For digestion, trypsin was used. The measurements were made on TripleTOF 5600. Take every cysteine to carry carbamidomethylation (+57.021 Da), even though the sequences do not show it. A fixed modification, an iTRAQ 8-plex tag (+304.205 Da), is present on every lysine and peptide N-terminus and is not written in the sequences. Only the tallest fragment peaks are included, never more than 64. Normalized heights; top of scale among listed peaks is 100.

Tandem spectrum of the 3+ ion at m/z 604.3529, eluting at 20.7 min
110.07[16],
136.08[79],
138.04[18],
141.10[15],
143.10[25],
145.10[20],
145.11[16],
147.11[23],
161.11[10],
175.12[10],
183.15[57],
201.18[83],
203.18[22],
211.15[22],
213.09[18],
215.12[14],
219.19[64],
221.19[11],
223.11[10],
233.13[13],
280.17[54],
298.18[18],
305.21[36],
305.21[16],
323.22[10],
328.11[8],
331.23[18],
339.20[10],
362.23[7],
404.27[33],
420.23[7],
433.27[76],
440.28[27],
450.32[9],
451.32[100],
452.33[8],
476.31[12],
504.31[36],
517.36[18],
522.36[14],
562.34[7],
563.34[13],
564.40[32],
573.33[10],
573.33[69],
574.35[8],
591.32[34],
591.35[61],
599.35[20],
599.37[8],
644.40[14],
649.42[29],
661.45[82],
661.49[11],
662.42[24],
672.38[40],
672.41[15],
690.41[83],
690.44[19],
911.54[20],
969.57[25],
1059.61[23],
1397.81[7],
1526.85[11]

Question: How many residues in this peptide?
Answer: 11 residues long.

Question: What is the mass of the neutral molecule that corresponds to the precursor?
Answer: A neutral mass of 1810.037 Da follows from (m/z − 1.00728) × 3.

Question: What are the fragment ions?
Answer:
451.32: y1
564.40: y2
661.45: y3
331.23: y3 2+
911.54: y5
433.27: b1
504.31: b2
591.35: b3
690.41: b4
573.33: b3-H2O
672.41: b4-H2O
969.57: b7-H2O
476.31: a2
563.34: a3
662.42: a4
280.17: internal PIS-H2O
298.18: internal PIS
136.08: Imm-Y

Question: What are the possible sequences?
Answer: QASVPISYPLK
Conf.: 99%

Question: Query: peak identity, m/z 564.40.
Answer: The ion observed at m/z 564.40 is y2. It represents the last 2 residues (LK), charge 1+.

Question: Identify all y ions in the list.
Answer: y1, y2, y3 and y5.

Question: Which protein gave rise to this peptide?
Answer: mannosyl-glycoprotein endo-beta-N-acetylglucosaminidase (Ahy_B07g088062, A0A444YDK8), residues 500 to 510 (not unique: other genes encoding it, 1).

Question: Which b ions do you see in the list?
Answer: b1, b2, b3 and b4.